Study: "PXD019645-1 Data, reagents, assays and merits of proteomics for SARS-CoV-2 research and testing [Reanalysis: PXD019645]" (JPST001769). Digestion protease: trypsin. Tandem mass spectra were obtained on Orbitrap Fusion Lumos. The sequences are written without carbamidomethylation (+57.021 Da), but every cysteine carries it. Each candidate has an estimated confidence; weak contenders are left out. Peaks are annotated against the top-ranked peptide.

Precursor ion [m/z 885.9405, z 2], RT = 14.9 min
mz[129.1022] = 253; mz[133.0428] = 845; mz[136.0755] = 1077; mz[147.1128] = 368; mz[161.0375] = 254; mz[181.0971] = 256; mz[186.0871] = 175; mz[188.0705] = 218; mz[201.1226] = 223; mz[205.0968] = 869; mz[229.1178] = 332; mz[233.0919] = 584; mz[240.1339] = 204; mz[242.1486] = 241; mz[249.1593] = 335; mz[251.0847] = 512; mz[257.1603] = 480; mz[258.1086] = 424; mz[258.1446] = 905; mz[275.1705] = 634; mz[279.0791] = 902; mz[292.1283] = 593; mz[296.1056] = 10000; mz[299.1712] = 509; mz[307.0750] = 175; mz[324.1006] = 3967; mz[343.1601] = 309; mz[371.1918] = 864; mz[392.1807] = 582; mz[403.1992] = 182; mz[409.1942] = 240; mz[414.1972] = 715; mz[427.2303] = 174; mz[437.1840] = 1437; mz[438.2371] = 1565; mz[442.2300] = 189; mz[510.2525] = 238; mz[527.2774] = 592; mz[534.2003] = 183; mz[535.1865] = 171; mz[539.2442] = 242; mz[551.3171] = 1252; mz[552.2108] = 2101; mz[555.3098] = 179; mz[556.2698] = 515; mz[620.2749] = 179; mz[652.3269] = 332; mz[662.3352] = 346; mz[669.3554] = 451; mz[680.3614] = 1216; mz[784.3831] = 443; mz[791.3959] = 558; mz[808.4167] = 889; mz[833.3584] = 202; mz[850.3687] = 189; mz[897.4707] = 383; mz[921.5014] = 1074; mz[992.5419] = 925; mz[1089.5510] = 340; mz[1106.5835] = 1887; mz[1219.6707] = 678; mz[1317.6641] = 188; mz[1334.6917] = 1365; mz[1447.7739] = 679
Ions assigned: [(129.1022, "y1-18"), (133.0428, "a1"), (136.0755, "Imm-Y"), (147.1128, "y1"), (186.0871, "int. NA"), (201.1226, "int. LD-28"), (229.1178, "int. LD"), (242.1486, "int. LQ"), (257.1603, "y2-18"), (258.1086, "int. QE"), (258.1446, "y2-17"), (275.1705, "y2"), (292.1283, "int. YQ"), (296.1056, "a2"), (299.1712, "int. INA"), (324.1006, "b2"), (343.1601, "int. DIN"), (371.1918, "int. LQE"), (392.1807, "int. YLD"), (414.1972, "int. DINA"), (427.2303, "int. NALQ"), (437.1840, "b3"), (438.2371, "y3"), (442.2300, "int. ALQE"), (534.2003, "b4-18"), (551.3171, "y4"), (552.2108, "b4"), (680.3614, "y5"), (791.3959, "y6-17"), (808.4167, "y6"), (850.3687, "b7"), (921.5014, "y7"), (992.5419, "y8"), (1089.5510, "y9-17"), (1106.5835, "y9"), (1219.6707, "y10"), (1317.6641, "y11-17"), (1334.6917, "y11"), (1447.7739, "y12")]
ID: CYLDINALQELYQK (0.99)
Theoretical neutral mass: 1769.8658 Da | Error: +0.4 ppm | Intensity explained: 82% | Cleavages seen: 12 of 13